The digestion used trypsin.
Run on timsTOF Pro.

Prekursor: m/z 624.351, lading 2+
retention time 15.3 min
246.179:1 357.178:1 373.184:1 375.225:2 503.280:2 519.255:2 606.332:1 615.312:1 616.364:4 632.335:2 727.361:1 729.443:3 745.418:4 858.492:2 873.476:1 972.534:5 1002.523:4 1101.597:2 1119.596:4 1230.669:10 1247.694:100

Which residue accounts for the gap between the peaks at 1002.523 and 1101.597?
The residue mass of valine (V) is 99.068, which matches the gap of 99.074.

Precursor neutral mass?
Computed: 1246.687 Da. Method: (m/z − 1.00728) × 2.

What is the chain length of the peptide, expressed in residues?
Length: 10 residues.

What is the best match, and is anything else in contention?
KFNELLQEVK
Match probability: 0.99

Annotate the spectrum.
1247.694 [prec], 972.534 [y8], 745.418 [b6], 616.364 [y5], 1002.523 [b8], 1119.596 [y9], 729.443 [y6], 503.280 [y4], 858.492 [y7], 1101.597 [b9], 519.255 [b4], 632.335 [b5], 375.225 [y3], 873.476 [b7], 373.184 [b3-17], 246.179 [y2], 615.312 [b5-17], 357.178 [internal NEL]